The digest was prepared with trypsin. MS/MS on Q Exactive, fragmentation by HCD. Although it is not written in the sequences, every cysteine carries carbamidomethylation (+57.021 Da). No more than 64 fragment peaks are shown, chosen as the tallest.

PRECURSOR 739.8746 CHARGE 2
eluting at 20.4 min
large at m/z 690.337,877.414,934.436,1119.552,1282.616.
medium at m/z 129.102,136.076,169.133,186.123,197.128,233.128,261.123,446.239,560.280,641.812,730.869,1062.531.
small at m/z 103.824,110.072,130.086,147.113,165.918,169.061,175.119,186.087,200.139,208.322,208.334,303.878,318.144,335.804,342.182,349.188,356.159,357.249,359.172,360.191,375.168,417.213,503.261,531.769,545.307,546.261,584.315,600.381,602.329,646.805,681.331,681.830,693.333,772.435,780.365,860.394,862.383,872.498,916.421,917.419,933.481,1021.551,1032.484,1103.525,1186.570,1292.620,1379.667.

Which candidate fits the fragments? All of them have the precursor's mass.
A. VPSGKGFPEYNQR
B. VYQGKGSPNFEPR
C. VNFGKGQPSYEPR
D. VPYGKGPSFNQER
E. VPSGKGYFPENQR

D

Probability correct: 0.99
Peak assignments:
y8: 934.436
y12++: 690.337
y10: 1119.552
y7: 877.414
y11: 1282.616
b2: 197.128
int(PYGK): 446.239
y10++: 560.280
a2: 169.133
int(PY-CO): 233.128
int(GK): 186.123
y11++: 641.812
int(PY): 261.123
y9: 1062.531
immonium Y: 136.076
precursor-H2O++: 730.869
int(PYG): 318.144
b5: 545.307
y1: 175.119
y9++: 531.769
b4: 417.213
b3: 360.191
b6: 602.329
y12-NH3++: 681.830
int(PYGKG): 503.261
int(YGK): 349.188
y12-H2O++: 681.331
y5: 693.333
b6-H2O: 584.315
b3-H2O: 342.182
y12: 1379.667
y6: 780.365
y4: 546.261
b9: 933.481
y8-H2O: 916.421
y7-NH3: 860.394